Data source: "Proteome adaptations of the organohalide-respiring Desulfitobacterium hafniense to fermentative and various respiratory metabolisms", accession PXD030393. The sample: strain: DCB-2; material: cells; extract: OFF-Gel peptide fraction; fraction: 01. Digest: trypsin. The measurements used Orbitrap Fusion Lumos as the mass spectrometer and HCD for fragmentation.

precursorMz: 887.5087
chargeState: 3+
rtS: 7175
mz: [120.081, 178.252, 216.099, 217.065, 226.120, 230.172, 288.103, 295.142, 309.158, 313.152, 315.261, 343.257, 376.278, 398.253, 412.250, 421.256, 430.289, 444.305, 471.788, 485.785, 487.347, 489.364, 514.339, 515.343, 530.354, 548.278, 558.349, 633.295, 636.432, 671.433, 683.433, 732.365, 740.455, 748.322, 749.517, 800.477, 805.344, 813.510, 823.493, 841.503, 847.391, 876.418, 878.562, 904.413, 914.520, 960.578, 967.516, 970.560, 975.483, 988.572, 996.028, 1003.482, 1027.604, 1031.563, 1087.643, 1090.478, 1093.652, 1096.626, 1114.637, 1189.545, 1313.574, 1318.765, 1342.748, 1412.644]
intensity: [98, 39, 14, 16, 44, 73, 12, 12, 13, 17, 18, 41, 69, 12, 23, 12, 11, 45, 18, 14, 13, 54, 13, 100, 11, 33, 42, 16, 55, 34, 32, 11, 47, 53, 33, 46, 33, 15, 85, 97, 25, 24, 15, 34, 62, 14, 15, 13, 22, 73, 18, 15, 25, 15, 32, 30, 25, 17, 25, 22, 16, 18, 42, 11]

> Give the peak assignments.
120.081 immonium F, 230.172 cleaved tag, 295.142 internal-PQS-H2O, 313.152 internal-PQS, 315.261 a1, 343.257 b1, 376.278 y1, 430.289 b2, 489.364 y2, 530.354 a3, 558.349 b3, 636.432 y3, 671.433 b4, 749.517 y4, 800.477 b5, 878.562 y5, 914.520 b6, 1027.604 b7, 1093.652 y7, 1096.626 b8-H2O, 1114.637 b8, 1318.765 y9, 1342.748 b10

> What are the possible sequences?
[+229.1629]-LSQLENLSLDPQSQELFLK[+229.1629] (confidence 0.99)

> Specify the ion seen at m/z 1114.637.
Identity of m/z 1114.637: b8 - the first 8 residues (LSQLENLS), charge 1+.

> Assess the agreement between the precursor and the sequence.
Calculation gives m/z 887.5019, hence an error of +7.7 ppm.

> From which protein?
Methyl-accepting chemotaxis sensory transducer (Dhaf_0529, B8FUV0), residues 100 to 118.